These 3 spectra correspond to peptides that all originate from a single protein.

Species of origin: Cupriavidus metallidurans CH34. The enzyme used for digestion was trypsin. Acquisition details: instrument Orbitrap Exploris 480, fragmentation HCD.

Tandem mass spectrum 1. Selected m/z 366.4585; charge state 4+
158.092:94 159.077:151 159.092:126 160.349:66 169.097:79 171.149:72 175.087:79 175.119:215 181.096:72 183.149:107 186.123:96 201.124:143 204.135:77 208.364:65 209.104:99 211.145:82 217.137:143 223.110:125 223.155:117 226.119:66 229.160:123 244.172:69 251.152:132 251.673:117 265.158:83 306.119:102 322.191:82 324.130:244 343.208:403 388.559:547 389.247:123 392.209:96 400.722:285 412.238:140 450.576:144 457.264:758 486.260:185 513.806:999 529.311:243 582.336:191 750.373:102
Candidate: IDAHLLN[+0.9840]RPGVTR
Reliability: confident
Other contenders: nothing close
Fragment annotation: {"175.119": "y1+", "529.311": "y5+", "265.158": "y5++", "343.208": "y6++", "400.722": "y7++", "457.264": "y8++", "513.806": "y9++", "582.336": "y10++", "388.559": "y10+++", "412.238": "y11+++", "450.576": "y12+++", "158.092": "y1-NH3+", "392.209": "y7-NH3++", "201.124": "a2+", "209.104": "internal AH", "223.155": "internal HL-CO", "251.152": "internal HL", "324.130": "internal DAH"}

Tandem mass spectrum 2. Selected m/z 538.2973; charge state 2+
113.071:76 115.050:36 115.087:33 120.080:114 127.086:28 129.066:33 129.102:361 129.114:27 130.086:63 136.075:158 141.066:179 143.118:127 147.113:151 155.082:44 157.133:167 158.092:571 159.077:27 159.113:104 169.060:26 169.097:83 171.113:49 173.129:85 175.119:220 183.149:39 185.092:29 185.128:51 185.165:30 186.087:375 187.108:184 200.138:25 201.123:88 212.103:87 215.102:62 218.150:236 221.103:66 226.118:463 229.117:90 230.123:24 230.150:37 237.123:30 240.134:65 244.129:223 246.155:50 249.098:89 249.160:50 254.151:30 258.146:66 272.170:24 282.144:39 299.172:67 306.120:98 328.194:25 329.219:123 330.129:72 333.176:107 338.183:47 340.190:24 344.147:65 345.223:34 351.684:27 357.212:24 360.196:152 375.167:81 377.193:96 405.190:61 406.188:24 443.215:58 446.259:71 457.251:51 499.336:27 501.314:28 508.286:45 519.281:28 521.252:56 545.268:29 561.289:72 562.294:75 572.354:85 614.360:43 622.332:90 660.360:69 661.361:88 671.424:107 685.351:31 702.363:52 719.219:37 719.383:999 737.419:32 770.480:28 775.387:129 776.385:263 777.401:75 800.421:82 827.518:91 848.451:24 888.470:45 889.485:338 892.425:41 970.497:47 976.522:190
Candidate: VSGLPNYVAR
Reliability: confident
Other contenders: nothing close
Fragment annotation: {"175.119": "y1+", "246.155": "y2+", "345.223": "y3+", "508.286": "y4+", "622.332": "y5+", "719.383": "y6+", "360.196": "y6++", "889.485": "y8+", "976.522": "y9+", "187.108": "b2+", "244.129": "b3+", "357.212": "b4+", "158.092": "y1-NH3+", "328.194": "y3-NH3+", "702.363": "y6-NH3+", "351.684": "y6-NH3++", "169.097": "b2-H2O+", "226.118": "b3-H2O+", "159.113": "a2+", "329.219": "a4+", "143.118": "internal GL-CO", "171.113": "internal GL", "212.103": "internal PN", "240.134": "internal SGL-H2O", "258.146": "internal SGL", "375.167": "internal PNY", "545.268": "internal PNYVA", "129.114": "imm R", "136.075": "imm Y"}

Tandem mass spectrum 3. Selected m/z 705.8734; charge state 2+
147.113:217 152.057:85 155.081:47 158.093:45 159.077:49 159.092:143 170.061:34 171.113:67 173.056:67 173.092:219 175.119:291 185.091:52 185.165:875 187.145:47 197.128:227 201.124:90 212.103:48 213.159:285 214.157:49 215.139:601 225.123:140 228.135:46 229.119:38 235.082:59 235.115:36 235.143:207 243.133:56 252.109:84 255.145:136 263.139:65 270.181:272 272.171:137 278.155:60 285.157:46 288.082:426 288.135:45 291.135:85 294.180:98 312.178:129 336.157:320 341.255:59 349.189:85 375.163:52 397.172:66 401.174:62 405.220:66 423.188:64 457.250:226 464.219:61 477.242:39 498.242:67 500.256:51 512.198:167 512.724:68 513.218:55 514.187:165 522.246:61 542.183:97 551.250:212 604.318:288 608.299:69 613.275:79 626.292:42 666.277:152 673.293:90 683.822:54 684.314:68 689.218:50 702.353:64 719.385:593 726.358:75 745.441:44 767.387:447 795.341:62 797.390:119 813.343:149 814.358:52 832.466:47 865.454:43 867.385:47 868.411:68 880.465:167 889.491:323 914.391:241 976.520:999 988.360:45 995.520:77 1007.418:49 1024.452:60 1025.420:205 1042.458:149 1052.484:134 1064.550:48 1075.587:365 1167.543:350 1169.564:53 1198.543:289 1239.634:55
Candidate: TAYVSGLPNYVAR
Reliability: confident
Other contenders: nothing close
Fragment annotation: {"175.119": "y1+", "719.385": "y6+", "832.466": "y7+", "889.491": "y8+", "976.520": "y9+", "1075.587": "y10+", "173.092": "b2+", "336.157": "b3+", "158.093": "y1-NH3+", "702.353": "y6-NH3+", "155.081": "b2-H2O+", "375.163": "internal PNY"}

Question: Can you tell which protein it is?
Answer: ATP phosphoribosyltransferase regulatory subunit (hisZ, Q1LLK0).

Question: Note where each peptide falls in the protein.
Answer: IDAHLLNRPGVTR (89-101), TAYVSGLPNYVAR (275-287), VSGLPNYVAR (278-287).

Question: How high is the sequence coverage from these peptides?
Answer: 26 of 383 residues, which is 7%.